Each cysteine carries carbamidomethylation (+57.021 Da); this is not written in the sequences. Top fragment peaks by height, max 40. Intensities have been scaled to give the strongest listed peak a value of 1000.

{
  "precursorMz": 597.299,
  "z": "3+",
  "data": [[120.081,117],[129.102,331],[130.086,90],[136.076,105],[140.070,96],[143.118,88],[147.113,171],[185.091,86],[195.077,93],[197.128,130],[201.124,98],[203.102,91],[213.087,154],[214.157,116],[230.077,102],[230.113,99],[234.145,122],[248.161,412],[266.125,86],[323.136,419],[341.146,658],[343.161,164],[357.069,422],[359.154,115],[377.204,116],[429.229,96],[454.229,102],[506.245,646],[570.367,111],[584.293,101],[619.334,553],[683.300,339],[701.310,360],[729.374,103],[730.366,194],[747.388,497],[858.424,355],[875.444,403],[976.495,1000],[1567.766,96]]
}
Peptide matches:
1. ETQINDLTQQIEETK - confident
Explained intensity: 75%
Bond coverage: 10 of 14
Protein: Protein lava lamp-like (LOC113508037, A0A7E5X0V2)
Protein's organism: Trichoplusia ni
Residues whose order the peaks leave open: E1-Q3, I4-D6
Peak annotations:
147.113 y1
248.161 y2
377.204 y3
506.245 y4
619.334 y5
747.388 y6
875.444 y7
976.495 y8
359.154 b3
701.310 b6
129.102 y1-18
130.086 y1-17
729.374 y6-18
730.366 y6-17
858.424 y7-17
213.087 b2-18
341.146 b3-18
454.229 b4-18
683.300 b6-18
203.102 a2
230.077 internal ND
230.113 internal TQ
343.161 internal IND

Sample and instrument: Species listed for the study: Spodoptera frugiperda and Trichoplusia ni. Sample details: strain: High Five; material: cells; extract: tryptic peptides, high pH reversed-phase prefractionated; method: MaxQuant Andromeda peak list, HCD FTMS. Enzyme used for proteolysis: trypsin. Note that fragments of known charge are reported as if singly charged.